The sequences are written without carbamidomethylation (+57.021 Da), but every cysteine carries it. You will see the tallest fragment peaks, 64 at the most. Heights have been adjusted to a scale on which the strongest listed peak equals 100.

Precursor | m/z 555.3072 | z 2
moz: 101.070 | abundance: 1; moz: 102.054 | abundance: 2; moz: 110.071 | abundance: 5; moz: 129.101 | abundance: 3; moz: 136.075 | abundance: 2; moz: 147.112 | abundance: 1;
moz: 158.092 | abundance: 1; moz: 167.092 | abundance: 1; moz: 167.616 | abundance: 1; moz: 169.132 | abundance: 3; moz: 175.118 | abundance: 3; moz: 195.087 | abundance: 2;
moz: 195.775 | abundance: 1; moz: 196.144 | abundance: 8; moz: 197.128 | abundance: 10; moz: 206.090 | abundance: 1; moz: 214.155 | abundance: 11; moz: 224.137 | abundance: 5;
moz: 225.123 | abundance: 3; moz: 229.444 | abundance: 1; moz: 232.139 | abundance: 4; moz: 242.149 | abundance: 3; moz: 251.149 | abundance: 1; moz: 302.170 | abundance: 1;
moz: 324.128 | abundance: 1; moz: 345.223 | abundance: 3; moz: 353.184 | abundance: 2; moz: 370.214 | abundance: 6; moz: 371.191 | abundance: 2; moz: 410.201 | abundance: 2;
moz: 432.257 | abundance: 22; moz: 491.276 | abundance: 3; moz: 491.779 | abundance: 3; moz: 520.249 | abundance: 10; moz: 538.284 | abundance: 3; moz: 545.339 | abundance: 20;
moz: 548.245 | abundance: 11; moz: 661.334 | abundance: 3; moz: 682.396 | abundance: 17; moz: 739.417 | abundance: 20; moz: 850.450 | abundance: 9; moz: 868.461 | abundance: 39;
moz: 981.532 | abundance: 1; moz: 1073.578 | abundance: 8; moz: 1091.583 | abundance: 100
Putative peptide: QLEGHLSLGR (firm, 99%)
PTMs: none | Elemental formula: C47H80N16O15 | Explained intensity: 57% | Observed mass: 1108.600 Da
Labelled peaks:
175.118: y1
232.139: y2
345.223: y3
432.257: y4
545.339: y5
682.396: y6
739.417: y7
370.214: y7++
868.461: y8
491.276: y9++
242.149: b2
371.191: b3
158.092: y1-NH3
850.450: y8-H2O
224.137: b2-H2O
225.123: b2-NH3
353.184: b3-H2O
410.201: b4-H2O
548.245: b5-NH3
661.334: b6-NH3
101.070: a1
214.155: a2
167.092: GH-CO internal
195.087: GH internal
251.149: HL internal
324.128: EGH internal
102.054: E immonium
110.071: H immonium
491.779: y9++ 13C

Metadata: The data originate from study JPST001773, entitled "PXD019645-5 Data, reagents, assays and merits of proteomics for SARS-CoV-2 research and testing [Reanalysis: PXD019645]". The protein sample was treated with trypsin for digestion. Mass spectrometer: Orbitrap Fusion Lumos.